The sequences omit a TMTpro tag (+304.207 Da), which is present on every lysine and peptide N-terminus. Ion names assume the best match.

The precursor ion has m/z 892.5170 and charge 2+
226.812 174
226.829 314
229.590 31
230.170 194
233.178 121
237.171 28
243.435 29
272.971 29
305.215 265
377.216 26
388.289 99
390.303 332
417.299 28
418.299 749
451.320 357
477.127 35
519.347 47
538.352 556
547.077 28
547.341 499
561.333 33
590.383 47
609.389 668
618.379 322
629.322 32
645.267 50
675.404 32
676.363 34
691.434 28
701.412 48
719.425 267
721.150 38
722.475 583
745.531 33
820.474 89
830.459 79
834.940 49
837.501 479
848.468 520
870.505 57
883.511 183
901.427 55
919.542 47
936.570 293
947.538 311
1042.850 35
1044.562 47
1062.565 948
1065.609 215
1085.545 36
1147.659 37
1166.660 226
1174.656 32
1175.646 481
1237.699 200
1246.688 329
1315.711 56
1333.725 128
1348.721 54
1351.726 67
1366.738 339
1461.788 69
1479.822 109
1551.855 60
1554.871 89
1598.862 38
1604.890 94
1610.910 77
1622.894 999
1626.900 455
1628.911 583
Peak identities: 451.32 = y1 | 538.35 = y2 | 609.39 = y3 | 722.48 = y4 | 837.50 = y5 | 936.57 = y6 | 1065.61 = y7 | 1166.66 = y8 | 1237.70 = y9 | 1366.74 = y10 | 418.30 = b1 | 547.34 = b2 | 618.38 = b3 | 719.43 = b4 | 848.47 = b5 | 947.54 = b6 | 1062.57 = b7 | 1175.65 = b8 | 1246.69 = b9 | 1333.73 = b10 | 820.47 = y5-NH3 | 919.54 = y6-NH3 | 1348.72 = y10-H2O | 701.41 = b4-H2O | 830.46 = b5-H2O | 1044.56 = b7-H2O | 1315.71 = b10-H2O | 390.30 = a1 | 519.35 = a2 | 590.38 = a3 | 691.43 = a4 | 1147.66 = a8 | 883.51 = prec-H2O++ | 305.22 = cleaved tag
Peptide matches:
#1 IEATEVDIASK - high
Mods: only the fixed ones
Theoretical neutral mass: 1783.0224 Da
Precursor error: -1.7 ppm
Backbone bonds with an ion: 10 of 10
Observed mass: 1783.019 Da
Residues whose order the peaks leave open: none

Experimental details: Protein cleavage by trypsin. The mass spectrometer used for acquisition was Orbitrap Fusion Lumos.